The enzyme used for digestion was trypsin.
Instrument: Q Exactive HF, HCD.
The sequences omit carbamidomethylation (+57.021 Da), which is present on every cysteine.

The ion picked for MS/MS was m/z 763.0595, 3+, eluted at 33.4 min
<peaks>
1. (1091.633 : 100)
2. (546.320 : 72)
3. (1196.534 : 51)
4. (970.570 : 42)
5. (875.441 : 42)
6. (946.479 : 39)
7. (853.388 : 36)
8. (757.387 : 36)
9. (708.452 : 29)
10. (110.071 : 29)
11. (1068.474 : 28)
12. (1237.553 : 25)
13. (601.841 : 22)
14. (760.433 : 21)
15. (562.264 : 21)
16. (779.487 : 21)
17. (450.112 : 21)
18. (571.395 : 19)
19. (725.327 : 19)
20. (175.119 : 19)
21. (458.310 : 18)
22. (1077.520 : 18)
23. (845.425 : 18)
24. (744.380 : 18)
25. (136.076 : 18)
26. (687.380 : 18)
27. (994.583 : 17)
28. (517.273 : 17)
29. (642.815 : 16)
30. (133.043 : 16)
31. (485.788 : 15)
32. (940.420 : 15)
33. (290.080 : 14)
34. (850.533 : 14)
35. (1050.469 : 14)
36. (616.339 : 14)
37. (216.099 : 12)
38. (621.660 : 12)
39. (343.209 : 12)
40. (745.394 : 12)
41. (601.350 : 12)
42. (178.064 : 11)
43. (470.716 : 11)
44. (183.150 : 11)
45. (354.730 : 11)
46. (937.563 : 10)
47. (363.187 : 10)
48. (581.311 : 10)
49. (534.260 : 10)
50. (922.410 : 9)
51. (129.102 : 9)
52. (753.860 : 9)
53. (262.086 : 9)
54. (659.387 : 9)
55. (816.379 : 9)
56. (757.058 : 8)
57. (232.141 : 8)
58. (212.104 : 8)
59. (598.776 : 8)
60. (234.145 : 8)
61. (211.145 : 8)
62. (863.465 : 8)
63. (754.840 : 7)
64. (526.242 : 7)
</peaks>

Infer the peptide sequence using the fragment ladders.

The 3+ precursor ion, m/z 763.0595, has neutral mass 2286.157 Da.

In the y series, reading runs from the C-terminus and begins at water plus a proton (19.018):
y1 175.119: +156.101 = R
y? 458.310: +283.191 = residues not identified by this step
y? 571.395: +113.085 = L/I
y? 708.452: +137.057 = H
y? 779.487: +71.035 = A
y? 850.533: +71.046 = A
y? 937.563: +87.030 = S
y? 994.583: +57.020 = G
y? 1091.633: +97.050 = P
What remains between the final y ion and the whole peptide (MH+)? 1195.53 = residues not identified by this step

Starting from a proton (1.007), the b series reads from the N-terminus:
b? 562.264: +561.257 = residues not identified by this step
b? 725.327: +163.063 = Y
b? 853.388: +128.061 = Q
b? 940.420: +87.032 = S
b? 1068.474: +128.054 = Q
b? 1196.534: +128.060 = Q

Sequence with mass gaps: (561.257 Da)YQSQQPGSAAHL(283.191 Da)R. Any L could be I.

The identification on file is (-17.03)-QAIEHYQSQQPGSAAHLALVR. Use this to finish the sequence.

561.257: (-17.03)-QAIEH, 561.255 by calculation
283.191: ALV, 283.190 by calculation
Its calculated mass is 2286.151 Da, and the precursor gives 2286.157.

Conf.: 99%
What each peak is:
y11 1091.633
y11²⁺ 546.320
b10 1196.534
b7 853.388
precursor-NH3³⁺ 757.387
y6 708.452
imm H 110.071
b9 1068.474
y12-NH3²⁺ 601.841
b5 562.264
y7 779.487
y5 571.395
b6 725.327
y1 175.119
y4 458.310
imm Y 136.076
y10 994.583
b8 940.420
y8 850.533
b9-H2O 1050.469
int. QS 216.099
y12-H2O²⁺ 601.350
b8²⁺ 470.716
y6²⁺ 354.730
y9 937.563
b8-H2O 922.410
precursor-H2O³⁺ 757.058
b10²⁺ 598.776
y16²⁺ 863.465
b14²⁺ 754.840
Probable second peptide in the scan: CECMAGMAVGLDGR, 2+, precursor 763.82. Ions: y2 232.141, b2 290.080, b3 450.112, y5 517.273, y6 616.339, y7 687.380, y9 875.441, y10 946.479, y11 1077.520, y12 1237.553